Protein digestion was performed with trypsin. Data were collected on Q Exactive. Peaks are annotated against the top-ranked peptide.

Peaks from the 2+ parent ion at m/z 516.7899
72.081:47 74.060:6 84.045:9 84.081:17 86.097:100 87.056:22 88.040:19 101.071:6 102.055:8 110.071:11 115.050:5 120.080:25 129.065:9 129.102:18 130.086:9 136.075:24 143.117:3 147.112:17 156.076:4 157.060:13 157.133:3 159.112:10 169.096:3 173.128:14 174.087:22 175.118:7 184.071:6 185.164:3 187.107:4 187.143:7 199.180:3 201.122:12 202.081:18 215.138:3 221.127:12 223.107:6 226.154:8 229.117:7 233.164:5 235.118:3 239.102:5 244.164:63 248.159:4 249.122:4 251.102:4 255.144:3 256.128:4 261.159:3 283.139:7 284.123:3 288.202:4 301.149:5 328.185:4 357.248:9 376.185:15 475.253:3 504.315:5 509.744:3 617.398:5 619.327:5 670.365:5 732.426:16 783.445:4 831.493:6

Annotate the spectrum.
147.112 (y1 +K) | 244.164 (y2 +P) | 357.248 (y3 +L) | 504.315 (y4 +F) | 617.398 (y5 +L) | 732.426 (y6 +D) | 831.493 (y7 +V) | 202.081 (b2 +NS) | 301.149 (b3 +V) | 129.102 (y1-H2O) | 130.086 (y1-NH3) | 226.154 (y2-H2O) | 184.071 (b2-H2O) | 283.139 (b3-H2O) | 284.123 (b3-NH3) | 87.056 (a1) | 174.087 (a2) | 159.112 (int SV-CO) | 169.096 (int SV-H2O) | 187.107 (int SV) | 201.122 (int DL-CO) | 229.117 (int DL) | 233.164 (int LF-CO) | 261.159 (int LF) | 328.185 (int VDL) | 376.185 (int DLF) | 475.253 (int VDLF) | 72.081 (imm(V)) | 84.081 (imm(K-NH3)) | 86.097 (imm(L/I)) | 88.040 (imm(D)) | 120.080 (imm(F))

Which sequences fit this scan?
NSVDLFLPK
Probability: 99%

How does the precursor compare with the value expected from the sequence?
With a calculated m/z of 516.7898, the error comes to +0.1 ppm.

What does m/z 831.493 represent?
Ion: y7. m/z: 831.493. Corresponds to the last 7 residues (VDLFLPK), charge 1+.

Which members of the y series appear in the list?
y1, y2, y3, y4, y5, y6 and y7.

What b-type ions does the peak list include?
b2 and b3.